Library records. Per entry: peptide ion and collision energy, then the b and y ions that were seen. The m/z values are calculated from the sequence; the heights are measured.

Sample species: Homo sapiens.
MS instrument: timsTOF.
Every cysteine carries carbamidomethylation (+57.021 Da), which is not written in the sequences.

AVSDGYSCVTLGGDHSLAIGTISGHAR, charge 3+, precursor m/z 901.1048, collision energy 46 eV
246.156,"66" y(2)
373.172,"28" b(4)
399.714,"70" y(8) 2+
430.193,"60" b(5)
440.236,"49" y(4)
527.268,"24" y(5)
593.257,"55" b(6)
640.353,"62" y(6)
660.363,"100" y(13) 2+
774.898,"80" y(16) 2+
798.422,"46" y(8)
831.440,"75" y(17) 2+
881.963,"43" y(18) 2+
911.506,"71" y(9)
931.498,"46" y(19) 2+
939.388,"61" b(9)
982.543,"17" y(10)
1011.513,"46" y(20) 2+
1040.435,"37" b(10)
1055.029,"47" y(21) 2+
1095.627,"9" y(11)
1153.519,"15" b(11)
1165.071,"80" y(23) 2+
1222.585,"22" y(24) 2+
1319.718,"39" y(13)
1434.745,"28" y(14)

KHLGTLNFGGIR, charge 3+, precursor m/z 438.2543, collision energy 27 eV
266.161,"38" b(2)
345.224,"38" y(3)
402.246,"100" y(4)
436.267,"46" b(4)
537.314,"30" b(5)
549.314,"52" y(5)
592.830,"43" y(11) 2+
650.398,"17" b(6)
663.357,"25" y(6)
764.441,"41" b(7)
776.441,"23" y(7)
877.489,"35" y(8)
934.510,"30" y(9)

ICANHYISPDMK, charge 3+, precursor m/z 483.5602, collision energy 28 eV
278.153,"55" y(2)
345.159,"61" b(3)
380.166,"74" b(6) 2+
393.180,"41" y(3)
459.202,"96" b(4)
480.224,"64" b(8) 2+
490.233,"60" y(4)
495.739,"100" y(8) 2+
552.761,"63" y(9) 2+
577.265,"98" y(5)
588.279,"75" y(10) 2+
596.261,"35" b(5)
651.784,"45" b(11) 2+
668.295,"55" y(11) 2+
690.349,"78" y(6)
759.324,"42" b(6)
853.412,"50" y(7)
872.408,"50" b(7)
959.440,"50" b(8)
990.471,"31" y(8)
1104.514,"48" y(9)
1175.551,"22" y(10)